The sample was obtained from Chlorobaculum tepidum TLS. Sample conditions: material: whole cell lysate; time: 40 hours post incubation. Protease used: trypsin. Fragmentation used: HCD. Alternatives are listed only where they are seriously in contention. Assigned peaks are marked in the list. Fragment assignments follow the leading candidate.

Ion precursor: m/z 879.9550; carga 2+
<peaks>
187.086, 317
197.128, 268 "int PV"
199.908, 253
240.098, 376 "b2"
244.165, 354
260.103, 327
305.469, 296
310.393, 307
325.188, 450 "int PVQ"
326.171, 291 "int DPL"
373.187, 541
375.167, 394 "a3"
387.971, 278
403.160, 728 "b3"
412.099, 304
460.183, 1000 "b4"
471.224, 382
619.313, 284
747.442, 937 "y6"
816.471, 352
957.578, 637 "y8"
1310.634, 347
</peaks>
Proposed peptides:
1. [Gln->pyro-Glu]-QQYGLNDPLPVQYIK (90%)
Modifications: cyclisation to pyroglutamate on the N-terminus; Elemental formula: C82H123N19O24; Calculated monoisotopic mass: 1757.8988 Da; Protein match: Peptide ABC transporter, permease protein (CT1631, Q8KBZ9); Taxon: Chlorobaculum tepidum; Precursor neutral mass: 1757.895 Da; Residues the ladder does not order: Q1-Q2, L5-D7, P8-L9, P10-K15